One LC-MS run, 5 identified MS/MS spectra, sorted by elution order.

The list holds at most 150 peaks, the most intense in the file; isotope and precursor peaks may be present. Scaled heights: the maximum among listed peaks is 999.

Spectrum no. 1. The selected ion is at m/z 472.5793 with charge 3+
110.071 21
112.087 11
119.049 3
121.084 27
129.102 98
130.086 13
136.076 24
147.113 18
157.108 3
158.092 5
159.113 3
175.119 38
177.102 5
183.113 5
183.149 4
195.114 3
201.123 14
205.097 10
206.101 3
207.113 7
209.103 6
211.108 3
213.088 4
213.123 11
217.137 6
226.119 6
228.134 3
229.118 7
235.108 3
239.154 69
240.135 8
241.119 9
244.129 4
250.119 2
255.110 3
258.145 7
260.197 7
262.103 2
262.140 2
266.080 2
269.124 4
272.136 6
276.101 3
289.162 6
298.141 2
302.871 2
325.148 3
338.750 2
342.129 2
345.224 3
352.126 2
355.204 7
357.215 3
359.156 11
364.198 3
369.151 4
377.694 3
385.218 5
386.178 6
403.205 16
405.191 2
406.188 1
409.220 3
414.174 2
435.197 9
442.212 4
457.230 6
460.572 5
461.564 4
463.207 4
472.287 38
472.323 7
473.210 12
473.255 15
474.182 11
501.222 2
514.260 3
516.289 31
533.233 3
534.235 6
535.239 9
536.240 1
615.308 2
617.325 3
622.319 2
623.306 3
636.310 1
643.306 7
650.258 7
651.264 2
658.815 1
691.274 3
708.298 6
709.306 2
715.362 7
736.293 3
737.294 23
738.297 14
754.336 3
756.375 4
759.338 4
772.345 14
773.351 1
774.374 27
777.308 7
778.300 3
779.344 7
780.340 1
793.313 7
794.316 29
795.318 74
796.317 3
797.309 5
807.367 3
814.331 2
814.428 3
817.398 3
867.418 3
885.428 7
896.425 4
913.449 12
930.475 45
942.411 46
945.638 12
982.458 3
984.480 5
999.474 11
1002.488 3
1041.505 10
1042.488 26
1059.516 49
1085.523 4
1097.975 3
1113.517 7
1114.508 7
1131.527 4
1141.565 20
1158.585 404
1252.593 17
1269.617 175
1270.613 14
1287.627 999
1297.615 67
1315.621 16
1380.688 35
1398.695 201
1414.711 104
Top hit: KEVEREELNNR (confidence 99%)
Peak labels: 1287.63 y(10), 1158.59 y(9), 1269.62 y(10)-H2O, 1059.52 y(8), 930.48 y(7), 175.12 y(1), 516.29 y(4), 774.37 y(6), 1042.49 y(8)-NH3, 1141.57 y(9)-NH3, 403.21 y(3), 201.12 EV-CO internal, 1270.61 y(10)-H2O isotope, 913.45 y(7)-NH3, 112.09 immonium R-NH3, 1041.51 y(8)-H2O, 241.12 b(2)-NH3, 240.14 b(2)-H2O, 258.15 b(2), 229.12 EV internal, 457.23 y(7)-NH3++, 289.16 y(2), 272.14 y(2)-NH3, 386.18 y(3)-NH3, 158.09 y(1)-NH3, 385.22 VER internal, 442.21 b(7)-NH3++, 211.11 EV-H2O internal, 157.11 y(1)-H2O, 514.26 EVER internal, 357.22 b(3), 228.13 LN internal

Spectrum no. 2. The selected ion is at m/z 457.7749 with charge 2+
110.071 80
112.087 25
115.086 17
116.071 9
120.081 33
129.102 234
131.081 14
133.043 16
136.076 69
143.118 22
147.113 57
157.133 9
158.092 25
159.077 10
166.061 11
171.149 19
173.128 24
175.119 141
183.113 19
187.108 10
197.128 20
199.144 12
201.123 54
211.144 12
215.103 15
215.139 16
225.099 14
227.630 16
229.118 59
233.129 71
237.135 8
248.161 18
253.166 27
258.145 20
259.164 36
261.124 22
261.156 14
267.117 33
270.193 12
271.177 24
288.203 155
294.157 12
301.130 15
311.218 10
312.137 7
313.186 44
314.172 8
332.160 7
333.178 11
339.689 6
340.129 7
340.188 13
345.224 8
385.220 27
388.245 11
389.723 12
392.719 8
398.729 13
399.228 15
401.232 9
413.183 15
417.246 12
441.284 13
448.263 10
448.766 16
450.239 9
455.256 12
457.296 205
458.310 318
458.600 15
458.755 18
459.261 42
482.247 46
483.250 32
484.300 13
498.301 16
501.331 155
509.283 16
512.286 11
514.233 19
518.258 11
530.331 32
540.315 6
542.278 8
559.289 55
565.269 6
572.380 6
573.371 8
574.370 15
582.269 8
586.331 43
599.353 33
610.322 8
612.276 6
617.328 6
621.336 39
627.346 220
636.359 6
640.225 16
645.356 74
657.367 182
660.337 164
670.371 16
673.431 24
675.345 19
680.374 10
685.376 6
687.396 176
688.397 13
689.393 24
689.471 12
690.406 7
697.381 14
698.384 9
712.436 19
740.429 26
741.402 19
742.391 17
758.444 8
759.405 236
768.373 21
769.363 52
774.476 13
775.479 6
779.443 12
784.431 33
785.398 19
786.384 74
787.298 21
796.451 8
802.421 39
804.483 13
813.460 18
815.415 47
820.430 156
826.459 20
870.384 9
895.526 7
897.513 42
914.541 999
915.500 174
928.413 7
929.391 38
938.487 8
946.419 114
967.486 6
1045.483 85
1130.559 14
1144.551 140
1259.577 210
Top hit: IRDIEIR (confidence 90%)
Peak labels: 914.54 parent, 627.35 b(5), 288.20 y(2), 175.12 y(1), 645.36 y(5), 599.35 a(5), 784.43 y(6)-NH3, 530.33 y(4), 385.22 b(3), 253.17 b(2)-NH3, 740.43 b(6), 112.09 immonium R-NH3, 158.09 y(1)-NH3, 271.18 y(2)-NH3, 712.44 a(6), 448.77 parent-H2O++, 498.30 b(4), 270.19 b(2), 417.25 y(3), 401.23 y(6)++, 392.72 y(6)-NH3++, 610.32 b(5)-NH3

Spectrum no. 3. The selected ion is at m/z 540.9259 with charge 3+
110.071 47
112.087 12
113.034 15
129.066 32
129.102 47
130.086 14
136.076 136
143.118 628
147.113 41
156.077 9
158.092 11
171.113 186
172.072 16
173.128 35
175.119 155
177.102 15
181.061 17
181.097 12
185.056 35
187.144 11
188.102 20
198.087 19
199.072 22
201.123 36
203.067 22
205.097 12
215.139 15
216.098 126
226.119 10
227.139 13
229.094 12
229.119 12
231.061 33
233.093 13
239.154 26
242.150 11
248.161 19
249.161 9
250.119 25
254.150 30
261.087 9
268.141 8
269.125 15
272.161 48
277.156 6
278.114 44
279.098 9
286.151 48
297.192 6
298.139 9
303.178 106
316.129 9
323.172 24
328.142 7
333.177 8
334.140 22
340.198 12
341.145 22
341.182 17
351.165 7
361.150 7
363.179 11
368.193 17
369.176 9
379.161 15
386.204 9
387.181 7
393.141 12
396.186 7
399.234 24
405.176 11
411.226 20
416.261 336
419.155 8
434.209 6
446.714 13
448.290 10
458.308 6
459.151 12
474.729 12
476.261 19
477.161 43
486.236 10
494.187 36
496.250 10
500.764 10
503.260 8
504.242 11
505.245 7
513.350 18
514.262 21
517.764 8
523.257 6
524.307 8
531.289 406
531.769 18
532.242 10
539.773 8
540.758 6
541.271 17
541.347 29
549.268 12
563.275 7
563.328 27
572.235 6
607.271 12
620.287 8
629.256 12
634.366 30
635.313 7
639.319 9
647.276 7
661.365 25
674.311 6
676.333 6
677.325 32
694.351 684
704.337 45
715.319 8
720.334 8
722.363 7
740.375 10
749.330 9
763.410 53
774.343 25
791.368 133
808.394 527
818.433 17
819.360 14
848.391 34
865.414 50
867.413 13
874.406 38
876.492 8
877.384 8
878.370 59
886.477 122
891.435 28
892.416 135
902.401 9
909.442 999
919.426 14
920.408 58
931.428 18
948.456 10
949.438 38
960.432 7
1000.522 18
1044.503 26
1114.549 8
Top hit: DDIYNNPQHIYTK (confidence 90%)
Peak labels: 136.08 immonium Y, 886.48 y(7), 110.07 immonium H, 129.10 y(1)-H2O, 147.11 y(1), 231.06 b(2), 661.37 y(5), 203.07 a(2), 411.23 y(3), 248.16 y(2), 1000.52 y(8), 130.09 y(1)-NH3, 549.27 y(9)-NH3++, 500.76 y(8)++, 639.32 y(10)++, 524.31 y(4)

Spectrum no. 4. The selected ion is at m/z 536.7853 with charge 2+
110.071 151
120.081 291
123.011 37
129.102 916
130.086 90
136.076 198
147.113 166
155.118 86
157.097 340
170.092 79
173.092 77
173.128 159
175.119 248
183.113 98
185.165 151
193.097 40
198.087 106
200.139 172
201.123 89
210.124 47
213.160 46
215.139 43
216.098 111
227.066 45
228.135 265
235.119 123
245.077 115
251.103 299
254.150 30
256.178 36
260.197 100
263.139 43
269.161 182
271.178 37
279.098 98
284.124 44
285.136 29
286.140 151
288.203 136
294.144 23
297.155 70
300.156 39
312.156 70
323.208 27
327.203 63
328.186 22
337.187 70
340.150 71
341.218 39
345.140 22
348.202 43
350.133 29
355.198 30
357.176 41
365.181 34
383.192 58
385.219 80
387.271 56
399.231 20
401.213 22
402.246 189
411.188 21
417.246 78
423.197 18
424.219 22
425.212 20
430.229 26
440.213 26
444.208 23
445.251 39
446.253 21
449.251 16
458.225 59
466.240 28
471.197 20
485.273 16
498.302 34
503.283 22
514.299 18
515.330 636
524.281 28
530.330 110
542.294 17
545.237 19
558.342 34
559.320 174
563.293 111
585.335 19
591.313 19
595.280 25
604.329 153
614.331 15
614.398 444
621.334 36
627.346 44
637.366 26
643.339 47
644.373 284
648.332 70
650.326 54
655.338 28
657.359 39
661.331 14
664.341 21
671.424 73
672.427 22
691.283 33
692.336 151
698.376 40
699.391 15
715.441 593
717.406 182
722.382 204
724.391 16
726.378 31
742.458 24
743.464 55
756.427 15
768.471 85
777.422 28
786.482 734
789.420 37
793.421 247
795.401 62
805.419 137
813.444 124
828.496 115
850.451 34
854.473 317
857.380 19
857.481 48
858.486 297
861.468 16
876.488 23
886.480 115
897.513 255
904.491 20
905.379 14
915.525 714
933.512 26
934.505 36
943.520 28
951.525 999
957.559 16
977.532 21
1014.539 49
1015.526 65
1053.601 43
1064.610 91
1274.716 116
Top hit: EDIANLELR (confidence 90%)
Peak labels: 644.37 y(5), 175.12 y(1), 288.20 y(2), 828.50 y(7), 245.08 b(2), 530.33 y(4), 417.25 y(3), 340.15 b(3)-H2O, 227.07 b(2)-H2O, 627.35 y(5)-NH3, 698.38 y(6)-NH3, 271.18 y(2)-NH3, 943.52 y(8), 411.19 b(4)-H2O, 399.23 y(3)-H2O
Likely co-fragmented peptide: GVEATVINLR (2+), giving 157.10 b(2), 286.14 b(3), 357.18 b(4), 402.25 y(3), 458.23 b(5), 515.33 y(4), 614.40 y(5), 715.44 y(6), 786.48 y(7), 915.53 y(8)

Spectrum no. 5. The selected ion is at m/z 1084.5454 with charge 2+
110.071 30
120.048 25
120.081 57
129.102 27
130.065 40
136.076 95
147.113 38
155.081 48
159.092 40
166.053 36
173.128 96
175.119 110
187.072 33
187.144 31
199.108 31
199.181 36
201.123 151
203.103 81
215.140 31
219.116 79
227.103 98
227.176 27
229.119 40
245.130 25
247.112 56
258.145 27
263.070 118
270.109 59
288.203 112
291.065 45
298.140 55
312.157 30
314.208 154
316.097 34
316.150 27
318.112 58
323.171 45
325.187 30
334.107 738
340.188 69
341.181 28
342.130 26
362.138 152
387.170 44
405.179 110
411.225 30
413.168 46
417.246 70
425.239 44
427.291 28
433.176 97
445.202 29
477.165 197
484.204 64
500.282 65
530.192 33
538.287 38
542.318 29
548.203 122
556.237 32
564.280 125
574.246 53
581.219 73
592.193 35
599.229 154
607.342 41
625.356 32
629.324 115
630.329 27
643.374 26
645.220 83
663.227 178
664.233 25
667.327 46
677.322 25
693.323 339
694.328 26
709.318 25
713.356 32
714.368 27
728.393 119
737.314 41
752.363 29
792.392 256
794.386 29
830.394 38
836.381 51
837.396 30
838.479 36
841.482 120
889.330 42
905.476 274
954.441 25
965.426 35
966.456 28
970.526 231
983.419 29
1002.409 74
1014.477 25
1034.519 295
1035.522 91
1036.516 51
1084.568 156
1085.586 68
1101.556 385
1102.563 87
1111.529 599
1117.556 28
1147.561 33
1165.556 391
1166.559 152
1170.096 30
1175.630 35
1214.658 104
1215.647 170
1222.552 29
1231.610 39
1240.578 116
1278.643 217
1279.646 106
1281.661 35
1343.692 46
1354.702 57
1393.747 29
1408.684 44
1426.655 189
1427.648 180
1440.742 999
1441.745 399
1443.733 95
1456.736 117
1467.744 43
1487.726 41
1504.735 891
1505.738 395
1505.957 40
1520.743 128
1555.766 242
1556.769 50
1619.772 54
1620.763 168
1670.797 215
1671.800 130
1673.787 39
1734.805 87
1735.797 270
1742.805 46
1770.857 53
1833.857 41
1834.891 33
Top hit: TVLIDTVWEPFAEEYVEK (confidence 90%)
Peak labels: 1111.53 y(9), 1426.66 y(11), 1427.65 y(11) isotope, 314.21 b(3), 201.12 b(2), 1240.58 y(10), 173.13 a(2), 136.08 immonium Y, 1354.70 b(12)-H2O, 120.08 immonium F, 667.33 y(5), 159.09 immonium W, 147.11 y(1), 538.29 y(4), 625.36 b(6)-H2O, 542.32 b(5), 427.29 b(4), 129.10 y(1)-H2O, 258.15 y(2)-H2O, 1014.48 y(8)
Likely co-fragmented peptide: ADM[Oxidation]VDDPELMELVEM[Oxidation]EIR (2+), giving 175.12 y(1), 187.07 b(2), 288.20 y(2), 334.11 b(3), 417.25 y(3), 433.18 b(4), 548.20 b(5), 564.28 y(4), 663.23 b(6), 693.32 y(5), 792.39 y(6), 889.33 b(8), 905.48 y(7), 1002.41 b(9), 1034.52 y(8), 1165.56 y(9), 1278.64 y(10), 1504.74 y(12), 1619.77 y(13), 1833.86 y(15)

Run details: The proteins underwent trypsin digestion. Spectrometer: Orbitrap Exploris 480.